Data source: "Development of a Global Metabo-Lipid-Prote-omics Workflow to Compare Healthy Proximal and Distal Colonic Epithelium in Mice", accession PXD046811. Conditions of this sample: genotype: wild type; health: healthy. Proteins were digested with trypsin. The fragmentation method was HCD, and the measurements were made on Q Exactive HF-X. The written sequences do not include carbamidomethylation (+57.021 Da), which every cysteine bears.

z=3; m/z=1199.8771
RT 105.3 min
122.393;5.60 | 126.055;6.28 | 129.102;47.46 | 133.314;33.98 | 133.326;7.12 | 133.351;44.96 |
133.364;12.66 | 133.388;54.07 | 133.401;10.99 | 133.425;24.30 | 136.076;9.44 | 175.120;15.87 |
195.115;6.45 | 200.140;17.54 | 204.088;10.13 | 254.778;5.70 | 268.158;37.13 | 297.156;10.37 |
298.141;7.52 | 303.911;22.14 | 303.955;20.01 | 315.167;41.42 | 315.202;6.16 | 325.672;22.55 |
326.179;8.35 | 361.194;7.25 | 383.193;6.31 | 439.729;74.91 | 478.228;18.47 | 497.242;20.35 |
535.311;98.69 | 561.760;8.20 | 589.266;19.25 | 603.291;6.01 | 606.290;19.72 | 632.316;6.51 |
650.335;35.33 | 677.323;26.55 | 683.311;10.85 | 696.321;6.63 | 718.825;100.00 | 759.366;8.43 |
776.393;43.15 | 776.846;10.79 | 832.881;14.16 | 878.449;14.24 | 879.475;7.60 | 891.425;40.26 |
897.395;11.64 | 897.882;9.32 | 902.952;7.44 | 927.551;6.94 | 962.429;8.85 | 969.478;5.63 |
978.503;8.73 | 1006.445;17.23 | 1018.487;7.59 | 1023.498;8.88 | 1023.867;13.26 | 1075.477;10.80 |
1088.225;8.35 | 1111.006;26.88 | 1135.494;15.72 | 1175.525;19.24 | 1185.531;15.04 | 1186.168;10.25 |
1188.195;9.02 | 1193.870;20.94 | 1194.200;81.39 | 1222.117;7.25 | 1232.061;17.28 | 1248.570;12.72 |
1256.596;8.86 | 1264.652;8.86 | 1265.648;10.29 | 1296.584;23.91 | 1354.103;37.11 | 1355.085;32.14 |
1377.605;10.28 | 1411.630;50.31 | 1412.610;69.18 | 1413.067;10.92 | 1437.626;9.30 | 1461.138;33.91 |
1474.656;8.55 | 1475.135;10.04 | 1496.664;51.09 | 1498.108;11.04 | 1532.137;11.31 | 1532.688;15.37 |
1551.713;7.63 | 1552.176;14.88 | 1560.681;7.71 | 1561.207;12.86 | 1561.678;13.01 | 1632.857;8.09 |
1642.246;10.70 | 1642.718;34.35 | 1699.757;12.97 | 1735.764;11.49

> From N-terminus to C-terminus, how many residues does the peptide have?
The peptide has 31 residues.

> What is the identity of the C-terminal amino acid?
That is arginine (R).

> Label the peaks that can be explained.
{"175.120": "y1 +R", "535.311": "y4 +GFR", "268.158": "y4^2+", "650.335": "y5 +D", "325.672": "y5^2+", "383.193": "y6^2+ +D", "878.449": "y7 +I", "439.729": "y7^2+", "497.242": "y8^2+ +D", "561.760": "y9^2+ +E", "683.311": "y11^2+ +NE", "718.825": "y12^2+ +A", "832.881": "y14^2+ +ID", "897.395": "y15^2+ +E", "1075.477": "y18^2+ +NIE", "1111.006": "y19^2+ +A", "1175.525": "y20^2+ +E", "1232.061": "y21^2+ +I", "1296.584": "y22^2+ +E", "1354.103": "y23^2+ +D", "1411.630": "y24^2+ +D", "1461.138": "y25^2+ +V", "1496.664": "y26^2+ +A", "1642.246": "y28^2+ +YQ", "1699.757": "y29^2+ +D", "200.140": "b2 +KA", "315.167": "b3 +D", "478.228": "b4 +Y", "606.290": "b5 +Q", "677.323": "b6 +A", "776.393": "b7 +V", "891.425": "b8 +D", "1006.445": "b9 +D", "1135.494": "b10 +E", "1248.570": "b11 +I", "1377.605": "b12 +E", "1474.656": "b26^2+", "1532.137": "b27^2+ +D", "1560.681": "b28^2+ +G", "632.316": "y5-18", "1551.713": "y27-18^2+", "297.156": "b3-18", "298.141": "b3-17", "589.266": "b5-17", "759.366": "b7-17", "1552.176": "b28-17^2+", "1193.870": "prec-18^3+", "1194.200": "prec-17^3+", "136.076": "imm Y"}

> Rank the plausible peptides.
KADYQAVDDEIEANIEEIDANEEDIDDGFRR
Reliability: confident